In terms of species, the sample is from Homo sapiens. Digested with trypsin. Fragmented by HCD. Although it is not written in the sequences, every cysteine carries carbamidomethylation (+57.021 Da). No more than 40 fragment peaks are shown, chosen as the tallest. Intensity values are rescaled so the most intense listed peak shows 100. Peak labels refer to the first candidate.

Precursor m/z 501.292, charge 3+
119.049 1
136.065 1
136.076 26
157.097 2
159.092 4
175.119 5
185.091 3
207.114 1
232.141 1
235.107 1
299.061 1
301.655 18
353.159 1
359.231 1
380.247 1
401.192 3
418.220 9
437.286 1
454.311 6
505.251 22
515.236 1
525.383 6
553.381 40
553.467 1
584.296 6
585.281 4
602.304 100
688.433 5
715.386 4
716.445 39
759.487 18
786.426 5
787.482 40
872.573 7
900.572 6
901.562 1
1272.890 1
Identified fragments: 175.119 y1 +R, 232.141 y2 +G, 418.220 y3 +W, 505.251 y4 +S, 602.304 y5 +P, 301.655 y5^2, 715.386 y6 +L, 786.426 y7 +A, 454.311 b4, 553.381 b5 +V, 716.445 b6 +Y, 787.482 b7 +A, 900.572 b8 +L, 401.192 y3-NH3, 584.296 y5-H2O, 585.281 y5-NH3, 437.286 b4-NH3, 525.383 a5, 759.487 a7, 872.573 a8, 157.097 internal-PS-CO, 185.091 internal-PS, 207.114 internal-YA-CO, 235.107 internal-YA, 136.076 Y immonium, 159.092 W immonium
Candidate: RLLAVYALPSWGR (very high, 99%)
Modified residues: none | Chemical formula: C71H112N20O16 | Intensity explained: 96% | Bonds covered: 9 of 12 | Protein match: E3 ubiquitin-protein ligase RNF31 (RNF31, Q96EP0) | Precursor neutral mass: 1500.854 Da | Order taken from the database: R1-A4